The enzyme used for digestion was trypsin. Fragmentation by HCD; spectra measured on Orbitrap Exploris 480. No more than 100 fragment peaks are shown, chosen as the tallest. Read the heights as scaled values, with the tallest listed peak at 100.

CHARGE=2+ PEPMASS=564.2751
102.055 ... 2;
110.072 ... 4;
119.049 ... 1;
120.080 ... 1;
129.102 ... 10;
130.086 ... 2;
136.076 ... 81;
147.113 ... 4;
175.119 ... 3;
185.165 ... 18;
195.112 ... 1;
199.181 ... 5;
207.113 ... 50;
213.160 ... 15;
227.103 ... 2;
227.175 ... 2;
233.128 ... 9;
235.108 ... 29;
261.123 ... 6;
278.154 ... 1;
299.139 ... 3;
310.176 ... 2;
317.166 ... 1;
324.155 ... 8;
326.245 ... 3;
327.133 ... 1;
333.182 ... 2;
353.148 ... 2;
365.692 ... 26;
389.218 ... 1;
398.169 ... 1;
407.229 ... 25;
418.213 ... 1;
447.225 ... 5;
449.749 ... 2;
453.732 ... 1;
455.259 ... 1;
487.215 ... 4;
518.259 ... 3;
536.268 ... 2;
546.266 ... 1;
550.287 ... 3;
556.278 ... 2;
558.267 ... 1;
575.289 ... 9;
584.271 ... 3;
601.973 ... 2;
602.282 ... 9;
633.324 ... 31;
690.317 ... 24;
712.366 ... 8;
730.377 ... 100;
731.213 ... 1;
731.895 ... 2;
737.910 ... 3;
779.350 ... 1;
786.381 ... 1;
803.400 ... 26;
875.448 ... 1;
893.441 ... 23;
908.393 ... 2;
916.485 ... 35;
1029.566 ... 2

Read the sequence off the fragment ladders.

Precursor (2+) at m/z 564.2751: neutral mass 1126.536 Da.

Stepping through the y ions from the C-terminus, beginning from water plus a proton (19.018):
y1 147.113: +128.095 = K
y2 310.176: +163.063 = Y
y3 407.229: +97.053 = P
y4 536.268: +129.039 = E
y5 633.324: +97.056 = P
y6 730.377: +97.053 = P
y7 893.441: +163.064 = Y
Last y ion to whole peptide (MH+): 234.10 = a gap consistent with A + Y, or F + S, or H + P

The b series is read from the N-terminus and starts from a proton (1.007):
b2 235.108: +234.101 = a gap consistent with A + Y, or F + S, or H + P
b3 398.169: +163.061 = Y

The steps fix [gap 234.101]YPPEPYK, where a mass stands for residues that they leave open.

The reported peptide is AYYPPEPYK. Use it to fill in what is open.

Gap 234.101 -> AY (234.100)
The whole peptide comes to 1126.534 Da, against 1126.536 measured.

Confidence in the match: 99%
Peak labels:
- Imm-E, 102.06
- y1-H2O, 129.10
- y1-NH3, 130.09
- Imm-Y, 136.08
- y1, 147.11
- int. PP, 195.11
- a2, 207.11
- int. PE, 227.10
- int. YP-CO, 233.13
- b2, 235.11
- int. YP, 261.12
- int. YY-CO, 299.14
- y2, 310.18
- y5++, 317.17
- int. PPE, 324.16
- int. YY, 327.13
- y6++, 365.69
- y3-H2O, 389.22
- b3, 398.17
- y3, 407.23
- y7++, 447.23
- int. YPPE, 487.22
- y4-H2O, 518.26
- y4, 536.27
- int. PPEPY, 584.27
- y5, 633.32
- y6-H2O, 712.37
- y6, 730.38
- y7, 893.44